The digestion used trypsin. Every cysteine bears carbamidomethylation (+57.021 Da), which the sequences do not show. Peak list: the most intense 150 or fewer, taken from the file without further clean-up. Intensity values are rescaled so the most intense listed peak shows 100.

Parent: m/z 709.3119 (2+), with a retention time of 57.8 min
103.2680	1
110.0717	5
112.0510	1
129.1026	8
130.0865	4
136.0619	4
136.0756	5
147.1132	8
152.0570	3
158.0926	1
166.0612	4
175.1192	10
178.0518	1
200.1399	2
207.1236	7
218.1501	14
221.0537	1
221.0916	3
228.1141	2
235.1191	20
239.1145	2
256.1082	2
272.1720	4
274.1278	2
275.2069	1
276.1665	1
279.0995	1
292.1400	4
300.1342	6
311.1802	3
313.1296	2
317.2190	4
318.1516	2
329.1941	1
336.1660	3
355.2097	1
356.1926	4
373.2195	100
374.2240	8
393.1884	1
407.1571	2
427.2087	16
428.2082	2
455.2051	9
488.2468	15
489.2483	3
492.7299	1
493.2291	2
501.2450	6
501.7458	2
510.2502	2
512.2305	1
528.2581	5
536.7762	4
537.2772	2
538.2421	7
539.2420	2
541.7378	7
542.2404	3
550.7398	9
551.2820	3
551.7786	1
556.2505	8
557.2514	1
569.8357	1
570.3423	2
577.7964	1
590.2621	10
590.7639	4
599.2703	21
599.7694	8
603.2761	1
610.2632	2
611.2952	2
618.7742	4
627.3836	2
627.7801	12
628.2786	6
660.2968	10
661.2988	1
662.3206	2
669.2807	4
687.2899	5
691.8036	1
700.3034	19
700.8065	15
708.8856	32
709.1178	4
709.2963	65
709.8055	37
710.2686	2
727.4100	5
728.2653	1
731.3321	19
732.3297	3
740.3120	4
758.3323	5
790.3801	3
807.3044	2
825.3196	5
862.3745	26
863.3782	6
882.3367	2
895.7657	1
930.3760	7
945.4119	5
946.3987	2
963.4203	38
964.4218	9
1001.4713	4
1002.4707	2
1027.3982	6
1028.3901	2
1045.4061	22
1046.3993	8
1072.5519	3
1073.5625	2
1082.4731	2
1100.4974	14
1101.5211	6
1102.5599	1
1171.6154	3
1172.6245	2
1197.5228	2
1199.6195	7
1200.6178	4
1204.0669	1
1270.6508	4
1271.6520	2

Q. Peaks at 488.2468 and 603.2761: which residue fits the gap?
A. That is a gap of 115.0293, so it matches aspartate (D) (residue mass 115.0269).

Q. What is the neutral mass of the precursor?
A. By the relation M = (m/z − 1.00728) × 2, M is 1416.609 Da.

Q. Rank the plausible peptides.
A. YGPHTMAGDDPTR
Confidence: 99%

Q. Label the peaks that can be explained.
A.
373.2195	y3
963.4203	y9
862.3745	y8
1045.4061	b10
599.2703	y11++
235.1191	PH internal
700.3034	precursor-H2O++
731.3321	y7
427.2087	a4
488.2468	y4
700.8065	precursor-H2O++ iso1
627.7801	y12++
660.2968	y6
175.1192	y1
590.2621	y11-H2O++
455.2051	b4
964.4218	y9 iso1
550.7398	y10++
556.2505	b5
599.7694	y11++ iso1
374.2240	y3 iso1
538.2421	b5-H2O
541.7378	y10-H2O++
930.3760	b9
207.1236	PH-CO internal
1027.3982	b10-H2O
863.3782	y8 iso1
300.1342	b3-H2O
628.2786	y12++ iso1
758.3323	b7
136.0756	Y immonium
687.2899	b6
945.4119	y9-H2O
110.0717	H immonium
528.2581	a5
669.2807	b6-H2O
618.7742	y12-H2O++
740.3120	b7-H2O
356.1926	y3-NH3
590.7639	y11-H2O++ iso1
292.1400	GPH internal
542.2404	y10-H2O++ iso1
732.3297	y7 iso1
336.1660	PHT internal
221.0916	b2
489.2483	y4 iso1
239.1145	HT internal
1197.5228	y11
539.2420	b5-H2O iso1
1082.4731	y10-H2O
428.2082	a4 iso1
946.3987	y9-NH3
393.1884	GPHT internal
355.2097	y3-H2O
661.2988	y6 iso1
557.2514	b5 iso1
603.2761	y5
276.1665	y2
158.0926	y1-NH3

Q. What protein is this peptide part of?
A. Pyruvate dehydrogenase E1 component subunit alpha (pdhA, P60089), residues 270 to 282.

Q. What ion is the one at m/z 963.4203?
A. m/z 963.4203 = y9; the last 9 residues (TMAGDDPTR), charge 1+.

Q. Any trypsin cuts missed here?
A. None present.

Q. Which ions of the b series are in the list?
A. b2, b4, b5, b6, b7, b9 and b10.